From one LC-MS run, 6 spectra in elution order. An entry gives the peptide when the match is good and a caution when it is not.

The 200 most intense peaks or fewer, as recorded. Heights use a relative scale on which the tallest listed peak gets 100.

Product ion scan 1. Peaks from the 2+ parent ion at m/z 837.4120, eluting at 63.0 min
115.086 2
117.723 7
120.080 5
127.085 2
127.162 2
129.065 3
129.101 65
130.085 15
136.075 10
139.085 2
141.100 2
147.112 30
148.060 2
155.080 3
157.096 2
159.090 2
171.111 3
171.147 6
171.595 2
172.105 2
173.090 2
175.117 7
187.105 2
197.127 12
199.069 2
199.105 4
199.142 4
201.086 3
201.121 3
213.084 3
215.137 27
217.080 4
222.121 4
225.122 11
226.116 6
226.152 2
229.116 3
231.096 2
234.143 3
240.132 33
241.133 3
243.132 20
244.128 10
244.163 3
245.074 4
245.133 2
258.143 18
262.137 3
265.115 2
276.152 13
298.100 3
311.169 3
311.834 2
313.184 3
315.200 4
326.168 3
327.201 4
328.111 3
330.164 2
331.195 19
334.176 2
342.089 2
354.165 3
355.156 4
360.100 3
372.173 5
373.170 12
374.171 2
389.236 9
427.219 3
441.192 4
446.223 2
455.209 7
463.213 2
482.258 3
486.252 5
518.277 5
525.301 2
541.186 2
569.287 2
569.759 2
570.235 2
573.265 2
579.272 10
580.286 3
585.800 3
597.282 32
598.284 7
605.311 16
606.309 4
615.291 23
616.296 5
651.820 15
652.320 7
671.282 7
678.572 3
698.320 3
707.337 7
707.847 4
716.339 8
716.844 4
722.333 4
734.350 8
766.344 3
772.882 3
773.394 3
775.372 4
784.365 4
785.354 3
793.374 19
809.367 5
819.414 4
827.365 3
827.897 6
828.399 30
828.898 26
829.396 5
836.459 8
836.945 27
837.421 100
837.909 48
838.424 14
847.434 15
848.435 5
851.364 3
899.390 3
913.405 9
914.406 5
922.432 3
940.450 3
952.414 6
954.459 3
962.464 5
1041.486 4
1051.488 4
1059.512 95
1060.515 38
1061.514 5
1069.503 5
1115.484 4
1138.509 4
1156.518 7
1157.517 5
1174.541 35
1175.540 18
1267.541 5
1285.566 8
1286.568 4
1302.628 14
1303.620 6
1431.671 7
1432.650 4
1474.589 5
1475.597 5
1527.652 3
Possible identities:
1. Q[+0.9840]LEKDPN[+0.9840]LESELEK, 99%
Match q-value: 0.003
Marked peaks: y1-H2O at 129.101, y1-NH3 at 130.085, y1 at 147.112, internal ES-H2O at 199.069, internal N[+0.9840]L-CO at 201.121, internal DP at 213.084, a2 at 215.137, internal ES at 217.080, b2-H2O at 225.122, internal N[+0.9840]L at 229.116, b2 at 243.132, internal KD at 244.128, internal KD+i at 245.133, y2-H2O at 258.143, y2 at 276.152, internal PN[+0.9840]L at 326.168, internal DPN[+0.9840] at 328.111, internal LES at 330.164, b3-H2O at 354.165, internal EKD-H2O at 355.156, b3 at 372.173, internal EKD at 373.170, internal EKD+i at 374.171, y3 at 389.236, internal DPN[+0.9840]L at 441.192, internal PN[+0.9840]LE at 455.209, b4-H2O at 482.258, internal LEKD at 486.252, y4 at 518.277, b10-H2O^2 at 569.759, b5-H2O at 597.282, b5-H2O+i at 598.284, y5 at 605.311, y5+i at 606.309, b5 at 615.291, b5+i at 616.296, y11^2 at 651.820, y11^2+i at 652.320, internal PN[+0.9840]LESE at 671.282, y12-H2O^2 at 707.337, y12^2 at 716.339, y12^2+i at 716.844, y6 at 734.350, y13^2 at 772.882, b7-H2O at 809.367, b7 at 827.365, parent-H2O^2 at 828.399, parent-H2O^2+i at 828.898, parent-H2O^2+2i at 829.396, y7 at 847.434, y7+i at 848.435, b8-H2O at 922.432, b8 at 940.450, y8 at 962.464, b9-H2O at 1051.488, y9 at 1059.512, y9+i at 1060.515, y9+2i at 1061.514, b9 at 1069.503, b10-H2O at 1138.509, b10 at 1156.518, b10+i at 1157.517, y10 at 1174.541, y10+i at 1175.540, b11 at 1285.566, b11+i at 1286.568, y11 at 1302.628, y11+i at 1303.620, y12 at 1431.671

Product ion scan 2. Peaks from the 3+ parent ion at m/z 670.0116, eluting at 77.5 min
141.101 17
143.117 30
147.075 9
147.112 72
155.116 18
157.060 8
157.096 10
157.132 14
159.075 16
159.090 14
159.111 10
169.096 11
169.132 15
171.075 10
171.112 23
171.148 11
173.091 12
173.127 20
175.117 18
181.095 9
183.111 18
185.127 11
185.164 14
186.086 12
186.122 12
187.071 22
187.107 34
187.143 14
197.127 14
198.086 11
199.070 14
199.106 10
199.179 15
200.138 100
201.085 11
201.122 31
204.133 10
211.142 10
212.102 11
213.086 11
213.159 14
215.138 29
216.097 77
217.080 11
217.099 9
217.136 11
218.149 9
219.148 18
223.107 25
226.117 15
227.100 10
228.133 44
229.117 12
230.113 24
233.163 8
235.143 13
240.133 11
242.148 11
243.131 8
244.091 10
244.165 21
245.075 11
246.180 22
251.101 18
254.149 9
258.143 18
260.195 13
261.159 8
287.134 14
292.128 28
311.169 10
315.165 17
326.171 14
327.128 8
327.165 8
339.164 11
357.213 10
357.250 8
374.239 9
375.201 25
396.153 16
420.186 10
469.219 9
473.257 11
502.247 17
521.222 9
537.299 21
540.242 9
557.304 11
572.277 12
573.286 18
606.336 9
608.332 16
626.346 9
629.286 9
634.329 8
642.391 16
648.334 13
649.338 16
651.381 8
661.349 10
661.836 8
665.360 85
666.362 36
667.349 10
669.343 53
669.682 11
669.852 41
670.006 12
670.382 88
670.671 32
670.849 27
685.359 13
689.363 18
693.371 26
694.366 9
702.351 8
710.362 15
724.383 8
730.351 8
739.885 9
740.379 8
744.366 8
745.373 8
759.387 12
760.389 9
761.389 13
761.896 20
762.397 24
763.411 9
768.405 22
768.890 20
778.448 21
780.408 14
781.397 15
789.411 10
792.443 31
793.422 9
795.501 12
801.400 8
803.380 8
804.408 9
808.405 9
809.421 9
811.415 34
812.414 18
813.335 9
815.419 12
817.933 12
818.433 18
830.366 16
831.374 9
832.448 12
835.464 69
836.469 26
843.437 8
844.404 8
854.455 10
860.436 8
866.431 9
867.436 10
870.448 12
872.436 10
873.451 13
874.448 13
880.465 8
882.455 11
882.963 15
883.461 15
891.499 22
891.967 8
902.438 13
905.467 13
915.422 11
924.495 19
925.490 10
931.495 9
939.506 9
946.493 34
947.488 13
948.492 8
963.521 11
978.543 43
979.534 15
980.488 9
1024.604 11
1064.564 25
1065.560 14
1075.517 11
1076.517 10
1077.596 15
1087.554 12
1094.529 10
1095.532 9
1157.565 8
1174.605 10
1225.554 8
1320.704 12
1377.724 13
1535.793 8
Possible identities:
1. TNVGSGEAGGITQGIGAYQVK selected as M+1, 99%
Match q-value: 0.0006
Marked peaks: y1 at 147.112, internal AGG at 186.086, b2-H2O at 198.086, b2-NH3 at 199.070, b2 at 216.097, b2+i at 217.099, internal GGI at 228.133, internal IGA at 242.148, y2 at 246.180, internal TQG at 287.134, internal GAY at 292.128, b3 at 315.165, y3-NH3 at 357.213, y3 at 374.239, internal GAYQ at 420.186, y4 at 537.299, y5 at 608.332, y6-NH3 at 648.334, y6-NH3+i at 649.338, y6 at 665.360, y6+i at 666.362, y7 at 778.448, y17-H2O^2 at 809.421, b10-NH3 at 813.335, b10 at 830.366, b10+i at 831.374, y8 at 835.464, y8+i at 836.469, y9-NH3 at 946.493, y9 at 963.521, y10 at 1064.564, y10+i at 1065.560

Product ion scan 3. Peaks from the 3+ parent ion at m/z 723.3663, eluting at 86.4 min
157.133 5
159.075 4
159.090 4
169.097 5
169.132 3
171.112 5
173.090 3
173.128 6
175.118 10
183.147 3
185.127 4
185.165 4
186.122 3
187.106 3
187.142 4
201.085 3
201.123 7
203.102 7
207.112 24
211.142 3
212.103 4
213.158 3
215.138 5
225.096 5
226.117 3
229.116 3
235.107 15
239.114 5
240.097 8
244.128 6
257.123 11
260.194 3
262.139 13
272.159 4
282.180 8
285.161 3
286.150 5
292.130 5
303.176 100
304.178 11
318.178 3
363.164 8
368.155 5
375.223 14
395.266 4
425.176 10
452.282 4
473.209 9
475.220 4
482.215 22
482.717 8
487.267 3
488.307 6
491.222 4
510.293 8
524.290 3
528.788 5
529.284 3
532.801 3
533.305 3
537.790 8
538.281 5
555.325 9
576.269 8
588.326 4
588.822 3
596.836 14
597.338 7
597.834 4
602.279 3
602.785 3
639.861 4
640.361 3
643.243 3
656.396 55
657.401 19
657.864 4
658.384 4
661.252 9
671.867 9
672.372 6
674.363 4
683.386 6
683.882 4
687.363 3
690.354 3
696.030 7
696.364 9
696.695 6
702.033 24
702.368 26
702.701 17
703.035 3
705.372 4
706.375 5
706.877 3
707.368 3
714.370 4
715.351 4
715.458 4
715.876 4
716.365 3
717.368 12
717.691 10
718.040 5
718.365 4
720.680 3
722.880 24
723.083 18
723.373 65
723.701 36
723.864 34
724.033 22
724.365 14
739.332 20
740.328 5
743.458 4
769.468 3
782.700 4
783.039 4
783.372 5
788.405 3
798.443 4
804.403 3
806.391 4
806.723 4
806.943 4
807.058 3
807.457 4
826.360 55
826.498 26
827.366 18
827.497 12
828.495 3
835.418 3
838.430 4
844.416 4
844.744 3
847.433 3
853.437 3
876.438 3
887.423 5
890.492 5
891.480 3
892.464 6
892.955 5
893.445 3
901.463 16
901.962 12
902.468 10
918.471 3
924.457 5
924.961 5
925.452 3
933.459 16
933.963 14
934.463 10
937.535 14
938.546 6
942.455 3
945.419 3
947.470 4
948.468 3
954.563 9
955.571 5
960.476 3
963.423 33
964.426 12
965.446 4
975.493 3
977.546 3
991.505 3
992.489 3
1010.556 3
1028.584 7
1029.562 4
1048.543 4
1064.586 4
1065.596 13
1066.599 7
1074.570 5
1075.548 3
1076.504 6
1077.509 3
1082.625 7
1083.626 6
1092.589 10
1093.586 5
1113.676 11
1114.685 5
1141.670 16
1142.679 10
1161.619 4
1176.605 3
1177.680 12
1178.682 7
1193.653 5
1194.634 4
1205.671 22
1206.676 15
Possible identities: no confident match

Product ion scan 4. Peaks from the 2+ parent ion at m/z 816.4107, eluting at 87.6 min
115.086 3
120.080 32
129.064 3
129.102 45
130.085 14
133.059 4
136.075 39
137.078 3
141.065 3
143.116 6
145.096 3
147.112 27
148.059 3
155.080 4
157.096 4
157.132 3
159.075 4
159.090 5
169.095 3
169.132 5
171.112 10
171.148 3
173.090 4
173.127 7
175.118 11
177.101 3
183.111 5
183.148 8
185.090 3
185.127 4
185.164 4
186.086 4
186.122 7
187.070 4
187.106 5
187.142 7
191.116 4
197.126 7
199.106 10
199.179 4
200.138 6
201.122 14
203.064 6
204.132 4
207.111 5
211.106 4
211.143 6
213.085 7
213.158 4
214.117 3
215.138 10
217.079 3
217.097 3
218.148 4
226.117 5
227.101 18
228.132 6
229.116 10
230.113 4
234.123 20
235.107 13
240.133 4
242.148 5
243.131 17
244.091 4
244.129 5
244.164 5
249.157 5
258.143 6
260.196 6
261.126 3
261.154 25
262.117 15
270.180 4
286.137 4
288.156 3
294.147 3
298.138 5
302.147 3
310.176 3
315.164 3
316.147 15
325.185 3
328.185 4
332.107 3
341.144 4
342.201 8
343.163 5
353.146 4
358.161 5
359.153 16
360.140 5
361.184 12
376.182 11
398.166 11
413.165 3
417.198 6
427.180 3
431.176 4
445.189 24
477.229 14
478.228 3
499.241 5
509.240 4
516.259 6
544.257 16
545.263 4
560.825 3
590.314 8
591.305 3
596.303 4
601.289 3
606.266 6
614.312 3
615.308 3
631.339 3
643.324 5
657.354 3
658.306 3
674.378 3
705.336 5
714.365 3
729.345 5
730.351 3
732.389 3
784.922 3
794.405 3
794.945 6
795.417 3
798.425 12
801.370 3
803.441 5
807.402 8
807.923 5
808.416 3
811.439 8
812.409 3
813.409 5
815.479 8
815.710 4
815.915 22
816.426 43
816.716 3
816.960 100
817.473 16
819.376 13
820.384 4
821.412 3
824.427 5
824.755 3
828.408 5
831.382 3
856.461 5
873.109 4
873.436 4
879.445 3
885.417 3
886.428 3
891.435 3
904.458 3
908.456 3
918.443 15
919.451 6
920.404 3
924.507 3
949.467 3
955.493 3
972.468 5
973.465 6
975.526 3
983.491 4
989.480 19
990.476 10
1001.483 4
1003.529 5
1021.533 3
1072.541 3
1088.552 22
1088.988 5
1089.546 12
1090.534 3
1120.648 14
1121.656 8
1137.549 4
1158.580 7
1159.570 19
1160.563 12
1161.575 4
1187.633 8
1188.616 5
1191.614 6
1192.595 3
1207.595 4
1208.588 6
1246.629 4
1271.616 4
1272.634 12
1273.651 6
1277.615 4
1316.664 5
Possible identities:
1. SDIEVVAVNDLTDNK, 99%
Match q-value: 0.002
Marked peaks: y1-H2O at 129.102, y1-NH3 at 130.085, y1 at 147.112, b2 at 203.064, y2-NH3 at 244.129, y2 at 261.154, internal VVA at 270.180, a3 at 288.156, b3-H2O at 298.138, internal EVV-H2O at 310.176, b3 at 316.147, internal EVV at 328.185, internal IEV at 342.201, y3-NH3 at 359.153, y3 at 376.182, a4 at 417.198, b4-H2O at 427.180, b4 at 445.189, y4 at 477.229, y4+i at 478.228, a5 at 516.259, b5 at 544.257, b5+i at 545.263, y5 at 590.314, b6 at 643.324, y6 at 705.336, b7 at 714.365, y7-H2O at 801.370, parent-H2O^2 at 807.402, y7 at 819.376, y7+i at 820.384, y8 at 918.443, y8+i at 919.451, y9 at 989.480, y9+i at 990.476, y10 at 1088.552, y10+i at 1089.546, y12 at 1316.664

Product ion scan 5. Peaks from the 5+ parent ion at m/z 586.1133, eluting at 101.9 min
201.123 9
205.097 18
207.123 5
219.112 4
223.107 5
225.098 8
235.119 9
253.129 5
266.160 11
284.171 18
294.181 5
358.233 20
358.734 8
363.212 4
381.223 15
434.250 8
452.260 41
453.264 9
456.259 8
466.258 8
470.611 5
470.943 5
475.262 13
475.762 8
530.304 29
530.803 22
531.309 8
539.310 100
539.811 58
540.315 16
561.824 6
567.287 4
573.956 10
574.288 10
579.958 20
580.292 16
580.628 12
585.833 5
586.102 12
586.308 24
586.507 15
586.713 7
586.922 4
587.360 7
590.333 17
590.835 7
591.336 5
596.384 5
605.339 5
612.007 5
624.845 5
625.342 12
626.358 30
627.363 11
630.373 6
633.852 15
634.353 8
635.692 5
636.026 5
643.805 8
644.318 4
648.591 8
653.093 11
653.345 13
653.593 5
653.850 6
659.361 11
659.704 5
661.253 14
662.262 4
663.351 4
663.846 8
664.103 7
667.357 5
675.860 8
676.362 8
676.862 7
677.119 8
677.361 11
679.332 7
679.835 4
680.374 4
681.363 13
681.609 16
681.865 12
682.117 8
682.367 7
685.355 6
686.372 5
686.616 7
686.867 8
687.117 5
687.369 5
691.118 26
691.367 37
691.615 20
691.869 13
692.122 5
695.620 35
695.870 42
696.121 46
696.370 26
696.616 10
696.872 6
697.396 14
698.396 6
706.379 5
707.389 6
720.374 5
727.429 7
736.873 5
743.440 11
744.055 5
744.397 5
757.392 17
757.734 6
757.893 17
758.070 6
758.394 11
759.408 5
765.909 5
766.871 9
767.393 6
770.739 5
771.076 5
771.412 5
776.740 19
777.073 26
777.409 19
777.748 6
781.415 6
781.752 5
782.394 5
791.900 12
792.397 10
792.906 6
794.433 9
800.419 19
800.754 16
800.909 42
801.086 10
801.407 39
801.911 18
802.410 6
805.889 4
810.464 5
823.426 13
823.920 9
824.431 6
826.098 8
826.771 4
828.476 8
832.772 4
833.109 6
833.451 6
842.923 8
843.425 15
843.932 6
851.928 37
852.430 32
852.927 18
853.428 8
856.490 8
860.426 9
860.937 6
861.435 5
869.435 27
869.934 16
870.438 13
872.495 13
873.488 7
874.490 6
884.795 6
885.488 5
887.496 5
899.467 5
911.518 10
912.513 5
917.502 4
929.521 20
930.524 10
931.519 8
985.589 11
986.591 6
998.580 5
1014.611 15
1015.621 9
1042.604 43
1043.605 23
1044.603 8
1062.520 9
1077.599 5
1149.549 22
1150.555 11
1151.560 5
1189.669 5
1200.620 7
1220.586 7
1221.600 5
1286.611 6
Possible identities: no reliable match

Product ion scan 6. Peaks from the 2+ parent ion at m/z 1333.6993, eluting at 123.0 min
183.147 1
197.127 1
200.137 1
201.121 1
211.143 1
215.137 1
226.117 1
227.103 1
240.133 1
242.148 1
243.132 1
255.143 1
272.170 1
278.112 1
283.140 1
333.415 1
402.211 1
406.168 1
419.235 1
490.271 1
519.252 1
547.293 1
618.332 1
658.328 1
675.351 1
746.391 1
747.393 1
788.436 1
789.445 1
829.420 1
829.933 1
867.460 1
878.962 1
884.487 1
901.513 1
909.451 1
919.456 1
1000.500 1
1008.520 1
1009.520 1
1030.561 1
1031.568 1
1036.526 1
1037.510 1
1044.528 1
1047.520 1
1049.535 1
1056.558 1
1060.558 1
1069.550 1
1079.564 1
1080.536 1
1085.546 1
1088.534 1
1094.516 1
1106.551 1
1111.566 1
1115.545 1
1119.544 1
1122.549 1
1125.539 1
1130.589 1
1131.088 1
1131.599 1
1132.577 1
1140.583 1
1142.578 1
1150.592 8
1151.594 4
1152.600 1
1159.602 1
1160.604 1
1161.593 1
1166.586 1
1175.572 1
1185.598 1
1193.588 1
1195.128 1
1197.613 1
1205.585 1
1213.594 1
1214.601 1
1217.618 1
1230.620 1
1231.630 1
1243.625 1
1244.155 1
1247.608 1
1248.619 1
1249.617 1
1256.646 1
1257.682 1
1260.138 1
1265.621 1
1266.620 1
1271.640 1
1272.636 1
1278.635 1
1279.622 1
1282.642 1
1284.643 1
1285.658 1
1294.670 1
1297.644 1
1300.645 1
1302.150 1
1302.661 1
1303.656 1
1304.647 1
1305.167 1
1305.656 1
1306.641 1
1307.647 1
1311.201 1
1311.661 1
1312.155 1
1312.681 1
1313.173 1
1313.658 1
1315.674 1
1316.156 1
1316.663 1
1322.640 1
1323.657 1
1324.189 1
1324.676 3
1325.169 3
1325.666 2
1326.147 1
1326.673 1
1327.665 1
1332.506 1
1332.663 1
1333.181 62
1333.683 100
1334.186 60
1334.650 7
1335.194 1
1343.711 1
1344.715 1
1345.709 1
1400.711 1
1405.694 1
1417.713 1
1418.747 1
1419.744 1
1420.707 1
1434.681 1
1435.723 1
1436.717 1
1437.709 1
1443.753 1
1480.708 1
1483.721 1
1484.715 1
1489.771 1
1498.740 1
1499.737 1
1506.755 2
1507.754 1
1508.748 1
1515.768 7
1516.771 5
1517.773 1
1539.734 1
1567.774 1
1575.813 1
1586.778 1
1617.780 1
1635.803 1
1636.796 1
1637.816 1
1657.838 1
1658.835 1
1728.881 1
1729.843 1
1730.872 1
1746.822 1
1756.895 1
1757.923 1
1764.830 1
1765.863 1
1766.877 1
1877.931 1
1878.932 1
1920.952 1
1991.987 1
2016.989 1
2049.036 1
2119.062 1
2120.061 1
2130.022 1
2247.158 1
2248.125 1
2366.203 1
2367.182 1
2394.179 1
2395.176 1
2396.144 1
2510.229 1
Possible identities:
1. YNQLLRIEEALGDAAVYAGAGAFPR selected as M+1, 90%
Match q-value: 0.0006
Marked peaks: internal IE-CO at 215.137, internal QL at 242.148, internal IE at 243.132, y2-NH3 at 255.143, y2 at 272.170, b2 at 278.112, y3-NH3 at 402.211, b3 at 406.168, y3 at 419.235, y4 at 490.271, b4 at 519.252, y5 at 547.293, y6 at 618.332, y7-NH3 at 658.328, y7 at 675.351, y8 at 746.391, y8+i at 747.393, b6 at 788.436, b6+i at 789.445, b15^2 at 829.420, b16^2 at 878.962, b7-NH3 at 884.487, b7 at 901.513, y9 at 909.451, y10 at 1008.520, y10+i at 1009.520, b8 at 1030.561, b8+i at 1031.568, y11 at 1079.564, b21^2 at 1088.534, b22-NH3^2 at 1115.545, y22^2 at 1130.589, y22^2+i at 1131.088, y22^2+2i at 1131.599, b9-NH3 at 1142.578, y12 at 1150.592, y12+i at 1151.594, y12+2i at 1152.600, b9 at 1159.602, b9+i at 1160.604, b23^2 at 1197.613, y13-H2O at 1247.608, y13-H2O+i at 1248.619, y13-H2O+2i at 1249.617, y13 at 1265.621, y13+i at 1266.620, y14 at 1322.640, parent-H2O^2 at 1324.189, parent-NH3^2 at 1324.676, parent-NH3^2+i at 1325.169, parent-NH3^2+2i at 1325.666, parent^2 at 1333.181, parent^2+i at 1333.683, parent^2+2i at 1334.186, b11 at 1343.711, b11+i at 1344.715, b11+2i at 1345.709, y15-H2O at 1417.713, y15 at 1435.723, y15+i at 1436.717, y15+2i at 1437.709, b13-NH3 at 1498.740, b13-NH3+i at 1499.737, y16 at 1506.755, y16+i at 1507.754, y16+2i at 1508.748, b13 at 1515.768, b13+i at 1516.771, b13+2i at 1517.773, y17-H2O at 1617.780, y17 at 1635.803, y17+i at 1636.796, b15 at 1657.838, b15+i at 1658.835, y18-H2O at 1746.822, b16 at 1756.895, y18 at 1764.830, y19 at 1877.931, y19+i at 1878.932, y20-NH3 at 2016.989, b20 at 2119.062, b20+i at 2120.061, a23 at 2366.203, b23 at 2394.179, b23+i at 2395.176

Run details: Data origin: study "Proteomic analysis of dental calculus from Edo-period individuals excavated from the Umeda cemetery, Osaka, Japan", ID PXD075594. Palaeoproteomic analysis of dental calculus from premodern commoners buried in an urban cemetery, used to identify dietary proteins and assess the accessibility of food items. Calculus from each individual was extracted separately, and EDTA and pellet fractions were analysed by LC-MS/MS alongside bone collagen stable isotope analysis. Experimental condition: organism: Homo sapiens; material: dental calculus (archaeological). Protease: trypsin. Precursors were fragmented using HCD; instrument: Q Exactive Plus.